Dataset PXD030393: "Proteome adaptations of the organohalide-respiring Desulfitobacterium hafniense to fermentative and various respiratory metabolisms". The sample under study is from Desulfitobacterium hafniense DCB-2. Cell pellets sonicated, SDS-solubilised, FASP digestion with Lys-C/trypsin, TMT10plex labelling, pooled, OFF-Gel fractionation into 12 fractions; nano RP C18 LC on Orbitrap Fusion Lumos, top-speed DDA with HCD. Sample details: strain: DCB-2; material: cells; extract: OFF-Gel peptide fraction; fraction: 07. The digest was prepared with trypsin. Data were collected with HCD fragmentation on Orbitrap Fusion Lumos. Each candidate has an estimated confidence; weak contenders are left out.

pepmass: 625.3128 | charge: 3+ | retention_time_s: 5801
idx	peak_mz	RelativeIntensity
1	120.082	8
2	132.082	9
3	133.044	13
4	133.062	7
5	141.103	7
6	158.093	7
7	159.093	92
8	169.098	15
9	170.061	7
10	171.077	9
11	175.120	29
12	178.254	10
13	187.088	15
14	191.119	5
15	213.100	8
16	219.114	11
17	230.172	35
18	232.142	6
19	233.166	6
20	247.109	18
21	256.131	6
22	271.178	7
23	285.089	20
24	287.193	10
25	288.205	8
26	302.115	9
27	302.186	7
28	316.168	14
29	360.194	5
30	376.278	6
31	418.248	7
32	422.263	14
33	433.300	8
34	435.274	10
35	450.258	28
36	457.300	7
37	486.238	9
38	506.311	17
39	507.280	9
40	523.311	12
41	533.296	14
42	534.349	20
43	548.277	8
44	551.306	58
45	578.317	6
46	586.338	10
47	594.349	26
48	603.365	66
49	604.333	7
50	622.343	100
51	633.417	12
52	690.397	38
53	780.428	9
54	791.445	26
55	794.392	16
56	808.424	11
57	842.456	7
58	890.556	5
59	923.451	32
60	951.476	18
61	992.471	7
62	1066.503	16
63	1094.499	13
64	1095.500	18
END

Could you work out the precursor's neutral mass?
Result 1872.917 Da; calc: (m/z − 1.00728) × 3.

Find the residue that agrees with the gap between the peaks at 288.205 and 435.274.
Gap: 147.069 | Match: phenylalanine (F) | Residue mass: 147.068

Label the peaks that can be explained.
| m/z | ion |
|---|---|
| 175.120 | y1 +R |
| 288.205 | y2 +L |
| 435.274 | y3 +F |
| 506.311 | y4 +A |
| 603.365 | y5 +P |
| 302.186 | y5++ |
| 690.397 | y6 +S |
| 791.445 | y7 +T |
| 951.476 | y8 +C[+57.0215] |
| 1066.503 | y9 +D |
| 287.193 | b1 +[+229.1629]-G |
| 450.258 | b2 +Y |
| 551.306 | b3 +T |
| 622.343 | b4 +A |
| 808.424 | b5 +W |
| 923.451 | b6 +D |
| 158.093 | y1-NH3 |
| 271.178 | y2-NH3 |
| 418.248 | y3-NH3 |
| 586.338 | y5-NH3 |
| 533.296 | b3-H2O |
| 604.333 | b4-H2O |
| 422.263 | a2 |
| 523.311 | a3 |
| 594.349 | a4 |
| 780.428 | a5 |
| 141.103 | internal-PA-CO |
| 169.098 | internal-PA |
| 191.119 | internal-AF-CO |
| 219.114 | internal-AF |
| 256.131 | internal-SPA |
| 302.115 | internal-WD |
| 316.168 | internal-PAF |
| 120.082 | imm(F) |
| 133.044 | imm(C(cam)) |
| 159.093 | imm(W) |
| 230.172 | whole tag |

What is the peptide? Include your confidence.
[+229.1629]-GYTAWDC[+57.0215]TSPAFLR [firm, 99%]

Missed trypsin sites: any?
No missed sites.